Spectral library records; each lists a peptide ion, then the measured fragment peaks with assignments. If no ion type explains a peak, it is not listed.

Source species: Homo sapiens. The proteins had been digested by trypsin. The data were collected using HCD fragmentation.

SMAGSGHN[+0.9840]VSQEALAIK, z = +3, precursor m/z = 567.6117
m=110.0717 i=3 "H immonium"
m=129.1025 i=7 "y1-H2O+"
m=130.0865 i=6 "y1-NH3+"
m=147.1130 i=15 "y1+"
m=185.1289 i=2 "int. AL"
m=191.0851 i=87 "a2+"
m=219.0800 i=41 "b2+"
m=242.1866 i=2 "y2-H2O+"
m=253.0930 i=2 "int. HN[+0.9840]"
m=260.1971 i=14 "y2+"
m=290.1170 i=5 "b3+"
m=331.2343 i=15 "y3+"
m=339.1411 i=3 "int. GSGH"
m=444.3183 i=6 "y4+"
m=515.3558 i=8 "y5+"
m=605.8253 i=10 "y11++"
m=634.3367 i=5 "y12++"
m=644.3986 i=8 "y6+"
m=677.8533 i=6 "y13++"
m=697.3593 i=3 "y14-H2O++"
m=697.8568 i=4 "y14-NH3++"
m=706.3629 i=27 "y14++"
m=732.8755 i=9 "y15-H2O++"
m=733.3752 i=9 "y15-NH3++"
m=741.8813 i=100 "y15++"
m=772.4568 i=4 "y7+"
m=807.4066 i=3 "y16++"
m=859.4882 i=20 "y8+"
m=958.5588 i=9 "y9+"
m=1073.5853 i=15 "y10+"
Assignment confidence: 0.99

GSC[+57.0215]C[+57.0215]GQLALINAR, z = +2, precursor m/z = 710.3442
m=127.0498 i=4 "b2-H2O+"
m=133.0426 i=41 "C(cam) immonium"
m=145.0606 i=6 "b2+"
m=158.0923 i=4 "y1-NH3+"
m=175.1184 i=16 "y1+"
m=185.1285 i=3 "int. LA"
m=186.0871 i=4 "int. GQ"
m=218.0592 i=5 "int. C[+57.0215]G"
m=246.1551 i=12 "y2+"
m=287.0799 i=34 "b3-H2O+"
m=293.0737 i=4 "int. C[+57.0215]C[+57.0215]-CO"
m=298.2123 i=3 "int. LAL"
m=299.1715 i=3 "int. GQL"
m=305.0902 i=11 "b3+"
m=321.0676 i=13 "int. C[+57.0215]C[+57.0215]"
m=343.1720 i=8 "y3-NH3+"
m=346.1163 i=16 "int. C[+57.0215]GQ"
m=360.1976 i=30 "y3+"
m=370.2083 i=4 "int. GQLA"
m=378.0894 i=7 "int. C[+57.0215]C[+57.0215]G"
m=412.2554 i=3 "int. ALIN"
m=459.2011 i=5 "int. C[+57.0215]GQL"
m=465.1234 i=3 "b4+"
m=473.2809 i=39 "y4+"
m=506.1456 i=8 "int. C[+57.0215]C[+57.0215]GQ"
m=586.3646 i=42 "y5+"
m=632.1894 i=3 "b6-H2O+"
m=650.2002 i=4 "b6+"
m=657.4018 i=86 "y6+"
m=770.4854 i=78 "y7+"
m=881.5187 i=7 "y8-NH3+"
m=898.5433 i=26 "y8+"
m=938.5388 i=14 "y9-NH3+"
m=955.5646 i=100 "y9+"
m=1098.5721 i=7 "y10-NH3+"
m=1115.5945 i=56 "y10+"
Assignment confidence: 0.99

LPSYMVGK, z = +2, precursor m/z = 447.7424
m=104.0531 i=6 "M immonium"
m=129.1019 i=26 "y1-H2O+"
m=130.0859 i=16 "y1-NH3+"
m=136.0753 i=13 "Y immonium"
m=147.1125 i=24 "y1+"
m=157.0967 i=19 "int. VG"
m=167.0808 i=4 "int. PS-H2O"
m=183.1487 i=12 "a2+"
m=185.0914 i=14 "int. PS"
m=186.1233 i=7 "y2-H2O+"
m=187.1070 i=5 "y2-NH3+"
m=204.1339 i=29 "y2+"
m=211.1434 i=10 "b2+"
m=223.1064 i=10 "int. SY-CO"
m=251.1019 i=15 "int. SY"
m=303.2018 i=25 "y3+"
m=330.1430 i=6 "int. PSY-H2O"
m=348.1543 i=17 "int. PSY"
m=382.1417 i=14 "int. SYM"
m=391.1981 i=100 "y7++"
m=434.2420 i=13 "y4+"
m=451.1978 i=5 "int. YMVG"
m=479.1942 i=14 "int. PSYM"
m=578.2624 i=8 "int. PSYMV"
m=597.3051 i=19 "y5+"
m=666.3239 i=6 "y6-H2O+"
m=684.3365 i=67 "y6+"
m=781.3883 i=44 "y7+"
Assignment confidence: 0.99

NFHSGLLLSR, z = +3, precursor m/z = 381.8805
m=110.0717 i=4 "H immonium"
m=120.0811 i=2 "F immonium"
m=158.0925 i=4 "y1-NH3+"
m=175.1191 i=18 "y1+"
m=188.1216 i=3 "y3++"
m=199.1807 i=7 "int. LL-CO"
m=201.1234 i=1 "int. LS"
m=225.0985 i=1 "int. HS"
m=227.1756 i=3 "int. LL"
m=234.1233 i=2 "a2+"
m=244.1411 i=2 "y2-H2O+"
m=244.6634 i=3 "y4++"
m=245.1244 i=5 "y2-NH3+"
m=262.1512 i=52 "y2+"
m=282.1202 i=1 "int. HSG"
m=285.1341 i=4 "int. FH"
m=357.2245 i=7 "y3-H2O+"
m=358.2064 i=2 "y3-NH3+"
m=375.2353 i=100 "y3+"
m=395.2032 i=2 "int. HSGL"
m=399.1765 i=3 "b3+"
m=486.2087 i=1 "b4+"
m=488.3195 i=29 "y4+"
m=525.2168 i=4 "b5-H2O+"
m=526.2061 i=8 "b5-NH3+"
m=543.2301 i=8 "b5+"
m=628.3199 i=9 "a6+"
m=638.3044 i=5 "b6-H2O+"
m=639.2913 i=11 "b6-NH3+"
m=656.3154 i=28 "b6+"
m=658.4265 i=2 "y6+"
m=745.4572 i=6 "y7+"
m=751.3932 i=1 "b7-H2O+"
m=752.3756 i=3 "b7-NH3+"
m=769.4001 i=5 "b7+"
Assignment confidence: 0.99